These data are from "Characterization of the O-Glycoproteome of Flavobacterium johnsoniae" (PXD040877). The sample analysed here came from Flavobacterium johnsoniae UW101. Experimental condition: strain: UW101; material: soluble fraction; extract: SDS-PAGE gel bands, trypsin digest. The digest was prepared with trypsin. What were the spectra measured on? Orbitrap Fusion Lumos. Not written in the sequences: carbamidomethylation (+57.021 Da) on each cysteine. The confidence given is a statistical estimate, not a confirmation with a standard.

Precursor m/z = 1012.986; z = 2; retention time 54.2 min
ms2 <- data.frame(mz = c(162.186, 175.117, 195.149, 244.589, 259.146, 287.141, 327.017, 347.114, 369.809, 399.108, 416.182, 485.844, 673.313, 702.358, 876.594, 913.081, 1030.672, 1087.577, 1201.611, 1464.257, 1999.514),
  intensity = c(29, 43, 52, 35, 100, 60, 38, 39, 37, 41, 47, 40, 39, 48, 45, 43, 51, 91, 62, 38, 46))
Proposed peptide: [+42.0106]-MLEFNFNPFPVIETER, probability 0.90
Mods: acetylation on the N-terminus
Chemical formula: C94H137N21O27S
Calculated mass: 2023.9713 Da
Matched intensity: 39%
Backbone bonds with an ion: 5 of 15
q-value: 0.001
Source protein: GCN5-related N-acetyltransferase (Fjoh_3439, A5FEB4)
Position in protein: 1-16
Species: Flavobacterium johnsoniae
Observed mass: 2023.957 Da
Peak identities: 259.146: a2, 1087.577: y9, 1201.611: y10, 287.141: b2, 416.182: b3, 175.117: y1